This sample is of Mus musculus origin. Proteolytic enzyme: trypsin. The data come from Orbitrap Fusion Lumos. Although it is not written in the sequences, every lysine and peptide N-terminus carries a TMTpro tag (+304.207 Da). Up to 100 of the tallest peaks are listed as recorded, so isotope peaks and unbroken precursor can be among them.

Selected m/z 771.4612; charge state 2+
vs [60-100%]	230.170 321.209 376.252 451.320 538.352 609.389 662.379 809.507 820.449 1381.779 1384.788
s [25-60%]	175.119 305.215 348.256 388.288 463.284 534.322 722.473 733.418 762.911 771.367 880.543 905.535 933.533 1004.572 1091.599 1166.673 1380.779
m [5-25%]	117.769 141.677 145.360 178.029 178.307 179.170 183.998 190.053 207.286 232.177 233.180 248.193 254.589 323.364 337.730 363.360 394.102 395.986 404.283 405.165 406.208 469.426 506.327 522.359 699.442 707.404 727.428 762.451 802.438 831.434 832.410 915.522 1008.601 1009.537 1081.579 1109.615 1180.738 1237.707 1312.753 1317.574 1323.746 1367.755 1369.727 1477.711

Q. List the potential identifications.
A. ASAQASLASK - almost certain, 99%

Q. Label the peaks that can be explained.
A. cleaved tag (305.215), a1+ (348.256), b1+ (376.252), y1+ (451.320), b2+ (463.284), a3+ (506.327), b3+ (534.322), y2+ (538.352), y3+ (609.389), b4+ (662.379), y4+ (722.473), b5+ (733.418), p-H2O++ (762.451), b6-H2O+ (802.438), y5+ (809.507), b6+ (820.449), y6+ (880.543), a7+ (905.535), b7-H2O+ (915.522), b7+ (933.533), b8+ (1004.572), y7+ (1008.601), b9+ (1091.599), y9+ (1166.673)

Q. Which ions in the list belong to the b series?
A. b1, b2, b3, b4, b5, b6, b7, b8 and b9.

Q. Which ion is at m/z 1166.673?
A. The peak at m/z 1166.673 is assigned to y9+, which represents the last 9 residues (SAQASLASK), charge 1+.

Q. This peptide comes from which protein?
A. Pericentriolar material 1 protein (Pcm1, Q9R0L6), residues 1279 to 1288.